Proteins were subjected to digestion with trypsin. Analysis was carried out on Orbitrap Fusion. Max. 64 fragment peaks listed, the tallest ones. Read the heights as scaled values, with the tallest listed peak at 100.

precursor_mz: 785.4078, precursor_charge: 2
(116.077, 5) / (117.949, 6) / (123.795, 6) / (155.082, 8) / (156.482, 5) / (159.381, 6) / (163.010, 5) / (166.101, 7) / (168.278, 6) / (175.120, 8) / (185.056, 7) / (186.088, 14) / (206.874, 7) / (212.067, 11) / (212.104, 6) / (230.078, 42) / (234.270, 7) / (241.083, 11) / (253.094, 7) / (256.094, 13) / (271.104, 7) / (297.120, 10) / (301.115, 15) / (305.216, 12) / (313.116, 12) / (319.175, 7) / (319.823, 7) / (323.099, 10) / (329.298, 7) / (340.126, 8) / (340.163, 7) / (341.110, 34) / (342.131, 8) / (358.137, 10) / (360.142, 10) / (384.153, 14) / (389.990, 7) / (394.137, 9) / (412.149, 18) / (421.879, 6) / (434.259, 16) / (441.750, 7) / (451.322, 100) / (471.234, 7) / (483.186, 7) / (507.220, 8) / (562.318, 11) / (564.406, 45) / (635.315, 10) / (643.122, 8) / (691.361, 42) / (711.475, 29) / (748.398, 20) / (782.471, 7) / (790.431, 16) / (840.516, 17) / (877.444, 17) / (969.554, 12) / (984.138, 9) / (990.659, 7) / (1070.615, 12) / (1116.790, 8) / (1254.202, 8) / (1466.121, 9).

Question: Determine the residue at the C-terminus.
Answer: K, lysine.

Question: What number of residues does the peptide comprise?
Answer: 12 residues in total.

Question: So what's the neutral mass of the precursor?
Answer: Using (m/z − 1.00728) × 2, the mass is 1568.801 Da.

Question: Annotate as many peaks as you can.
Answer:
451.32 → y1+ +K[+304.2071]
564.41 → y2+ +I
711.48 → y3+ +F
840.52 → y4+ +E
969.55 → y5+ +E
1070.62 → y6+ +T
230.08 → b2+ +DN
301.12 → b3+ +A
358.14 → b4+ +G
562.32 → y7-H2O++
212.07 → b2-H2O+
340.13 → b4-H2O+
341.11 → b4-NH3+
412.15 → b5-NH3+
483.19 → b6-NH3+
186.09 → internal NA
342.13 → internal TEE-H2O
360.14 → internal TEE
305.22 → intact tag

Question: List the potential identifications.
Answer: DNAGAATEEFIK[+304.2071] - almost certain

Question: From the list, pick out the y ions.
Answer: y1, y2, y3, y4, y5 and y6.

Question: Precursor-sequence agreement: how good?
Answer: With a calculated m/z of 785.4076, the error comes to +0.2 ppm.

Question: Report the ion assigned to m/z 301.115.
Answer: The ion b3+ gives the peak at m/z 301.115; it corresponds to the first 3 residues (DNA), charge 1+.

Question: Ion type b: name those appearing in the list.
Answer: b2, b3 and b4.